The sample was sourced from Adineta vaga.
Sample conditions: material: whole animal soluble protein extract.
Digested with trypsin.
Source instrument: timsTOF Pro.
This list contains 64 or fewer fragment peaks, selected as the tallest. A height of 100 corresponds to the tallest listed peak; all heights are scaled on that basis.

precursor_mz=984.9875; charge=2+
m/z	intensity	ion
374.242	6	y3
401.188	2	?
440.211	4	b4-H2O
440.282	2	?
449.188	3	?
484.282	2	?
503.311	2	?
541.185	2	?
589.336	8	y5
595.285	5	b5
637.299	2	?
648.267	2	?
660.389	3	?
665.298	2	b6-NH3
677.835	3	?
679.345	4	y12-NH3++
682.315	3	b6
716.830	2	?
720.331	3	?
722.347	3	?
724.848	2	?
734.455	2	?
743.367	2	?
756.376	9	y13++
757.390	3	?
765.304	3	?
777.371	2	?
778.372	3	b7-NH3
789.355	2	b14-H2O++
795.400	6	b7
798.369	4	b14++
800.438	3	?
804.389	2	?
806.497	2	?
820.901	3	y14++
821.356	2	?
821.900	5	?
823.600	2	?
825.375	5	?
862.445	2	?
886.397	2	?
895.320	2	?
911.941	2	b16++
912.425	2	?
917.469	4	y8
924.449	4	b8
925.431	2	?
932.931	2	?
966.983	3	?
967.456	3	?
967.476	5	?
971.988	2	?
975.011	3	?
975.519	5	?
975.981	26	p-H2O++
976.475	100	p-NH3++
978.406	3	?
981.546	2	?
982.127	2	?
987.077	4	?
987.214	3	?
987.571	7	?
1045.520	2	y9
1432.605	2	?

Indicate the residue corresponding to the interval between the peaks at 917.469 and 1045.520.
Here the gap is 128.051, a match for glutamine (Q) with its residue mass of 128.059.

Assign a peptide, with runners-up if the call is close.
* QSLEHSLEQEQASQINK (99%)

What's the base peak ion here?
mz=976.475; ion=p-NH3++; description=the whole peptide after loss of ammonia

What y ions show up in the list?
y3, y5, y8, y9, y13 and y14.

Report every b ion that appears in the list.
b5, b6, b7, b8, b14 and b16.

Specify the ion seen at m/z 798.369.
Ion: b14++. m/z: 798.369. Corresponds to the first 14 residues (QSLEHSLEQEQASQ), charge 2+.